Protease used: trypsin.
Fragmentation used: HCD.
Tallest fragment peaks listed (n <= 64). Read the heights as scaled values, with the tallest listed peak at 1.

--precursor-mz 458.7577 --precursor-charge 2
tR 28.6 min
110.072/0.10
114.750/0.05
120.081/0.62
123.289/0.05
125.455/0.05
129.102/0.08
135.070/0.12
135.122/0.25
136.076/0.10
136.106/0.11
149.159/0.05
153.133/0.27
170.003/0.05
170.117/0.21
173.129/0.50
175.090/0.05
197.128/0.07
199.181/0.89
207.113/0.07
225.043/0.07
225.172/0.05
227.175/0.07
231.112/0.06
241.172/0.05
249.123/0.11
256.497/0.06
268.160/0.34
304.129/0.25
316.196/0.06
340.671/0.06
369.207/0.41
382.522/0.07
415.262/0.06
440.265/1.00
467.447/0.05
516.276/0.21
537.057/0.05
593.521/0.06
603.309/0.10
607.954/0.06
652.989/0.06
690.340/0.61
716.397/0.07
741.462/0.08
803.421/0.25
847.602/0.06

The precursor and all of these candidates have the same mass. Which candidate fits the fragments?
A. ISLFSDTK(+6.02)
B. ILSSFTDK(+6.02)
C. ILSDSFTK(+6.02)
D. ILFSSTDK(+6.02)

Option B. Matched b and y ions per candidate: 5 for A, 8 for B, 6 for C and 6 for D.

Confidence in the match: 99%
Fragment annotation: {"imm F": 120.081, "y1-H2O+": 135.122, "y1-NH3+": 136.106, "y1+": 153.133, "a2+": 199.181, "b2+": 227.175, "internal-FT-H2O": 231.112, "internal-FT": 249.123, "y2+": 268.160, "y3+": 369.207, "y4+": 516.276, "y5+": 603.309, "y6+": 690.340, "y7+": 803.421}